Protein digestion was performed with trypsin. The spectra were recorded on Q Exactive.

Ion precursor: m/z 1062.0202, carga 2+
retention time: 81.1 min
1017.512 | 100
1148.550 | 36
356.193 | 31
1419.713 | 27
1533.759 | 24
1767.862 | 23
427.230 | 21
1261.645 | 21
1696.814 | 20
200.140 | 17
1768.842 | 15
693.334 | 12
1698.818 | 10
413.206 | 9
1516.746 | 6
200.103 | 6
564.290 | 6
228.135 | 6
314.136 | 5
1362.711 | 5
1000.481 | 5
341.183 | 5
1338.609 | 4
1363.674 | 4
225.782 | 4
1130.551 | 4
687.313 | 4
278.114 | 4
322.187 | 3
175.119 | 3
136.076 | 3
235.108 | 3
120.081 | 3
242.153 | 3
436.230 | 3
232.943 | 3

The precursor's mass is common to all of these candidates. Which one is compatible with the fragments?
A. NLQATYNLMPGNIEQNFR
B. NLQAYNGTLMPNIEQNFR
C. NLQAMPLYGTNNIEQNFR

Pick B, NLQAYNGTLMPNIEQNFR. Ion types: b and y; matched: 10 for A, 15 for B and 10 for C.

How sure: 0.99
Peak assignments: 120.08 -> immonium F; 136.08 -> immonium Y; 175.12 -> y1; 200.10 -> int(QA); 200.14 -> a2; 228.14 -> b2; 235.11 -> int(AY); 278.11 -> int(YN); 322.19 -> y2; 356.19 -> b3; 427.23 -> b4; 436.23 -> y3; 564.29 -> y4; 687.31 -> b6-NH3; 693.33 -> y5; 1000.48 -> y8-NH3; 1017.51 -> y8; 1130.55 -> y9-H2O; 1148.55 -> y9; 1261.65 -> y10; 1419.71 -> y12; 1533.76 -> y13; 1696.81 -> y14; 1767.86 -> y15